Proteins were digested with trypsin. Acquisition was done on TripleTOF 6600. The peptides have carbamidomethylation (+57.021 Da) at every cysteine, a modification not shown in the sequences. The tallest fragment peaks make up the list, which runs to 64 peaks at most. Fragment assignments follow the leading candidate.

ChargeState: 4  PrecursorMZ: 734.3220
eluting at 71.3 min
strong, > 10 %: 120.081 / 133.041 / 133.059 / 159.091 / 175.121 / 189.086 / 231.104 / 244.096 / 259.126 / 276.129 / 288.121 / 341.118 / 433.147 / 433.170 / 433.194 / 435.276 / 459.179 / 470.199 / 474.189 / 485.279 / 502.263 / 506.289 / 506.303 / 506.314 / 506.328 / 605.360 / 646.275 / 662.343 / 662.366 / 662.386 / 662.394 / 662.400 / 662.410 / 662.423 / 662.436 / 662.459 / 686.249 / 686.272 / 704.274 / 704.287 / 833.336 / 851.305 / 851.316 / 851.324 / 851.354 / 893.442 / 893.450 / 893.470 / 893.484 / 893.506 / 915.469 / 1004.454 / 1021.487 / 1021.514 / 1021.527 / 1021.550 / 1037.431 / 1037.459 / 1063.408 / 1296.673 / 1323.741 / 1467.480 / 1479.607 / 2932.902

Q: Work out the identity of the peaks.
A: {"y1": 175.121, "y3": 435.276, "y4": 506.314, "y6": 662.400, "y8": 893.470, "y9": 1021.527, "y11": 1296.673, "b3": 288.121, "b5": 474.189, "b7": 704.274, "b8": 851.354, "b9": 1037.431, "b7-H2O": 686.272, "b8-H2O": 833.336, "a2": 189.086, "imm F": 120.081, "imm W": 159.091}

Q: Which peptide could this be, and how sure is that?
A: {"SEAGETEFWDQNEDQFQCAGVAFLR": "99%"}

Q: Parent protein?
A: Legumin B (LEGB, P09800), residues 66 to 90 (shared; other genes: 1).

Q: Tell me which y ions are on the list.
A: y1, y3, y4, y6, y8, y9 and y11.